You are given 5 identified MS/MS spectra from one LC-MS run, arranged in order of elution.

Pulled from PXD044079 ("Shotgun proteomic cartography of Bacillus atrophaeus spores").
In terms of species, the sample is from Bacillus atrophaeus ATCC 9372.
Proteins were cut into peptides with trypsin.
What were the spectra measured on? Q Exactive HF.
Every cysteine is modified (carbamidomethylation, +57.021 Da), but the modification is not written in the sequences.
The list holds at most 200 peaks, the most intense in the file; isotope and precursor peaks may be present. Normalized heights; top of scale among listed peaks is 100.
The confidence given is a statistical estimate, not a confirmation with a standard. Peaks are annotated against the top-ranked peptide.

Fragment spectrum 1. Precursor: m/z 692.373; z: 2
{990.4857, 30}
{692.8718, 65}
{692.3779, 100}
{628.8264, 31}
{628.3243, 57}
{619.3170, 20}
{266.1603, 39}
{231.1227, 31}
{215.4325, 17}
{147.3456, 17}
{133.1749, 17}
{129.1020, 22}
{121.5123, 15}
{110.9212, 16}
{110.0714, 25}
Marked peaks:
mz,ion
628.3243,y10++
266.1603,b2
628.8264,y10++ iso1
990.4857,y8
110.0714,H immonium
129.1020,y1-H2O
619.3170,b10++
Top candidate: KHKDQIAEWTK
Confidence: 90%
Modified residues: none
Intensity explained: 45%
Bonds covered: 4 of 10
Protein match: Glycine betaine ABC transporter glycine betaine-binding lipoprotein (BATR1942_20145, A0ABM5M467)
Position in protein: 172-182
Species: Bacillus atrophaeus
Order not shown by the fragments: D4-T10

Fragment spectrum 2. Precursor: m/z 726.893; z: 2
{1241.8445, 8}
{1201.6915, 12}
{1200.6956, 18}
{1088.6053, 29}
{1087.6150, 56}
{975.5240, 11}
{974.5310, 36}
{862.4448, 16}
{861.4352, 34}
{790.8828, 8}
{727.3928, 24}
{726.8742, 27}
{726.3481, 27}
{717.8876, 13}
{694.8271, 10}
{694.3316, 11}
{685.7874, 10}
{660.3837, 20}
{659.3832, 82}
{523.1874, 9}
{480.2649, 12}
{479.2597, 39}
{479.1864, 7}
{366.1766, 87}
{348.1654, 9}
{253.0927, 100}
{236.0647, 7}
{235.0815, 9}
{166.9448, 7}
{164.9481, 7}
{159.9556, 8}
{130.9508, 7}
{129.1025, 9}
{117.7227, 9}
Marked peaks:
mz,ion
253.0927,b2
366.1766,b3
659.3832,y6
1087.6150,y10
479.2597,b4
974.5310,y9
861.4352,y8
660.3837,y6 iso1
1200.6956,y11
862.4448,y8 iso1
717.8876,precursor-H2O++
480.2649,b4 iso1
1201.6915,y11 iso1
348.1654,b3-H2O
235.0815,b2-H2O
Top candidate: DHIIISDPKTGTR
Confidence: 90%
Modified residues: none
Intensity explained: 70%
Bonds covered: 5 of 12
Protein match: Spore coat protein GerQ (BATR1942_16855, A0ABM5M289)
Position in protein: 140-152
Species: Bacillus atrophaeus
Order not shown by the fragments: D1-H2, S6-D7, P8-R13

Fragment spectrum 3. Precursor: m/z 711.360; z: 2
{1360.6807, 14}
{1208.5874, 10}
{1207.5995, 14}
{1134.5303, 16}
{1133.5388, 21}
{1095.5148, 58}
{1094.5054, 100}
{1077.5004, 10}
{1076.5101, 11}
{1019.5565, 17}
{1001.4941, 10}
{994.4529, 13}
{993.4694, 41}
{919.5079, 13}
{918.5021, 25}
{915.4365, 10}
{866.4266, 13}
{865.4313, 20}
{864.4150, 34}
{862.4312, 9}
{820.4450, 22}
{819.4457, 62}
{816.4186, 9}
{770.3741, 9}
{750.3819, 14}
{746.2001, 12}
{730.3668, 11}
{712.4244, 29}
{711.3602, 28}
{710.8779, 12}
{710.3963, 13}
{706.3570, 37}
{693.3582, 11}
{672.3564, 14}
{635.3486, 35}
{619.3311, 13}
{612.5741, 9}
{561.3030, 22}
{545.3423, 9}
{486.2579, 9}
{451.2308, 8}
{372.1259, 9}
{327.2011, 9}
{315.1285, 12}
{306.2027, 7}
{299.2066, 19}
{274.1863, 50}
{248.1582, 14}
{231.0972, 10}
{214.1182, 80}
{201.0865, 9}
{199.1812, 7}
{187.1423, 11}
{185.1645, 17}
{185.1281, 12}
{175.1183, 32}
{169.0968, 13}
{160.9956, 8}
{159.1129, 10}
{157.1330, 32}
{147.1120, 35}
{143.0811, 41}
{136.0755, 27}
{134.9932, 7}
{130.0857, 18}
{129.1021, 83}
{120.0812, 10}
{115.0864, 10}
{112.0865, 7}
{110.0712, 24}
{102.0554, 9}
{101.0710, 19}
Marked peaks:
mz,ion
129.1021,y1-H2O
819.4457,y7
706.3570,y6
147.1120,y1
711.3602,precursor++
918.5021,y8
820.4450,y7 iso1
130.0857,y1-NH3
1019.5565,y9
248.1582,y2
619.3311,y5
919.5079,y8 iso1
102.0554,E immonium
Top candidate: GSSGNTVLSELETK
Confidence: 99%
Modified residues: none
Intensity explained: 25%
Bonds covered: 7 of 13
Protein match: DUF4097 domain-containing protein (BATR1942_14475, A0ABM5M0Q7)
Position in protein: 167-180
Species: Bacillus atrophaeus
Order not shown by the fragments: G1-N5, E10-E12
Probable second peptide in the scan: AAAITENDALFER, 2+, precursor 710.86. Ions: b2 143.0811, y1 175.1183, b3 214.1182, b4 327.2011, y3 451.2308, y5 635.3486, y7 864.4150, y9 1094.5054

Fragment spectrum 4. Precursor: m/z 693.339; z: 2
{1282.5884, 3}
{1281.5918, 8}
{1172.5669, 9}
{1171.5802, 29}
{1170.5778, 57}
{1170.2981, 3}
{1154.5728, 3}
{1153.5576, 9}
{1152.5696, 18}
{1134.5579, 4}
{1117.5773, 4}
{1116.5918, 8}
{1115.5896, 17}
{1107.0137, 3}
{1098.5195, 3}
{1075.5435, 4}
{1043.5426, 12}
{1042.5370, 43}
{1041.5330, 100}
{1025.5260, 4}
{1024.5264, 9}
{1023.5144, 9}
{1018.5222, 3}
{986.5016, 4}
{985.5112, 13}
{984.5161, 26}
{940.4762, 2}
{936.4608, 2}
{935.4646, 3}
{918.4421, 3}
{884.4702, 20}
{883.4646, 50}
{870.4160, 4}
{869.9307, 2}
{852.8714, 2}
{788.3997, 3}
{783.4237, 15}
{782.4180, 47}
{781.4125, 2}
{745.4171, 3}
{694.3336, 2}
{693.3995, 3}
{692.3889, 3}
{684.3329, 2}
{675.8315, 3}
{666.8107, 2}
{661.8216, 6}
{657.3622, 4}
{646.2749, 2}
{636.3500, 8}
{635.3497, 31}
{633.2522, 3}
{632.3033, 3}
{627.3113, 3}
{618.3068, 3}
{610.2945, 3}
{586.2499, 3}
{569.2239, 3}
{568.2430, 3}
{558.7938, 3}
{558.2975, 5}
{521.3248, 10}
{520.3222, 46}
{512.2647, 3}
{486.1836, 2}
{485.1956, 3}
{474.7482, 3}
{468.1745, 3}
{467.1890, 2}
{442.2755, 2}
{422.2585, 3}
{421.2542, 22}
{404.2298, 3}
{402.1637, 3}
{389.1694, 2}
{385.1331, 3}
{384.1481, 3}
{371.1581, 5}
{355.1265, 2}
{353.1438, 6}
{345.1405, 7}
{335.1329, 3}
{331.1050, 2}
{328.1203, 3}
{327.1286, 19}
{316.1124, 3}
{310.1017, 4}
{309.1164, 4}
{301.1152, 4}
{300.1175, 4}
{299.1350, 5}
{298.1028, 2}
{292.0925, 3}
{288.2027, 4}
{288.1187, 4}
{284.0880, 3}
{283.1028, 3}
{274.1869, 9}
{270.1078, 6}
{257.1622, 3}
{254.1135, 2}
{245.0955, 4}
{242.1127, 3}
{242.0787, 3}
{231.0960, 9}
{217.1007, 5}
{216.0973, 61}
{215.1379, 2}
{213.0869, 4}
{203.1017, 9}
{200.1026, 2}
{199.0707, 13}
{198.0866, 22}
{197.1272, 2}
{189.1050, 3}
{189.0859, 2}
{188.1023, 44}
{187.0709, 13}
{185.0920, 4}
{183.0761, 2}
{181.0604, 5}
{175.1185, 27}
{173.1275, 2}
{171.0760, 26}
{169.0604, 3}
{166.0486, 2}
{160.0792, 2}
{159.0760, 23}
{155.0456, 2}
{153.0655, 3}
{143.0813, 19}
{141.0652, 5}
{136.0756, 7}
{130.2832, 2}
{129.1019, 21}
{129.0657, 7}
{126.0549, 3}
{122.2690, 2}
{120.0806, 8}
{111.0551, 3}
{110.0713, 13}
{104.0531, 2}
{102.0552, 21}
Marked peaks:
mz,ion
1041.5330,y9
216.0973,b2
1170.5778,y10
883.4646,y7
782.4180,y6
520.3222,y4
188.1023,a2
1042.5370,y9 iso1
635.3497,y5
1171.5802,y10 iso1
175.1185,y1
984.5161,y8
159.0760,internal GT
421.2542,y3
198.0866,b2-H2O
102.0552,E immonium
884.4702,y7 iso1
327.1286,b3-H2O
1152.5696,y10-H2O
783.4237,y6 iso1
199.0707,b2-NH3
187.0709,internal EG
985.5112,y8 iso1
1043.5426,y9 iso2
521.3248,y4 iso1
1153.5576,y10-NH3
274.1869,y2
1023.5144,y9-H2O
203.1017,internal TT
231.0960,internal TE
1024.5264,y9-H2O iso1
120.0806,F immonium
636.3500,y5 iso1
345.1405,b3
270.1078,internal TEG-H2O
141.0652,internal GT-H2O
217.1007,b2 iso1
213.0869,internal TE-H2O
288.1187,internal TEG
185.0920,internal TT-H2O
1025.5260,y9-H2O iso2
169.0604,internal EG-H2O
402.1637,b4
627.3113,y11-H2O++
422.2585,y3 iso1
512.2647,y9-H2O++
189.1050,a2 iso1
385.1331,b4-NH3
586.2499,b6-H2O
404.2298,y3-NH3
485.1956,b5-H2O
384.1481,b4-H2O
257.1622,y2-NH3
684.3329,precursor-H2O++
486.1836,b5-NH3
160.0792,internal GT iso1
Top candidate: NTEGTTFDVFVR
Confidence: 99%
Modified residues: none
Intensity explained: 72%
Bonds covered: 10 of 11
Protein match: UDP-N-acetylmuramate--L-alanine ligase (murC, A0ABM5LZY5)
Position in protein: 237-248
Species: Bacillus atrophaeus
Order not shown by the fragments: N1-T2

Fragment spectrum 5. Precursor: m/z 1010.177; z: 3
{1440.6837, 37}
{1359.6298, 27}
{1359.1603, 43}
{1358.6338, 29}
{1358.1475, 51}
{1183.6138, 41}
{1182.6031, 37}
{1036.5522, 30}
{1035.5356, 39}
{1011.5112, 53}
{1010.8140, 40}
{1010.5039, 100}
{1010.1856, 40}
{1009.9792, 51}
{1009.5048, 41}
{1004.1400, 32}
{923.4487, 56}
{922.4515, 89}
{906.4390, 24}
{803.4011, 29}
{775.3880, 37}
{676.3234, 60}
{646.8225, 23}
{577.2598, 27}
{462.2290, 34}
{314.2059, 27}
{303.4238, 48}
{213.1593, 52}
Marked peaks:
mz,ion
922.4515,y8
676.3234,y6
923.4487,y8 iso1
213.1593,b2
1358.1475,y23++
1183.6138,y10 iso1
1035.5356,y9
775.3880,y7
1182.6031,y10
1440.6837,y12
462.2290,y4
314.2059,b3
577.2598,y5
Top candidate: VLTPGKEYEVKNETEEFLFVVDNSNK
Confidence: 90%
Modified residues: none
Intensity explained: 49%
Bonds covered: 10 of 25
Protein match: YozC (BATR1942_08320, A0ABN3ZDR6)
Position in protein: 30-55
Species: Bacillus atrophaeus
Order not shown by the fragments: V1-L2, P4-T14, N23-K26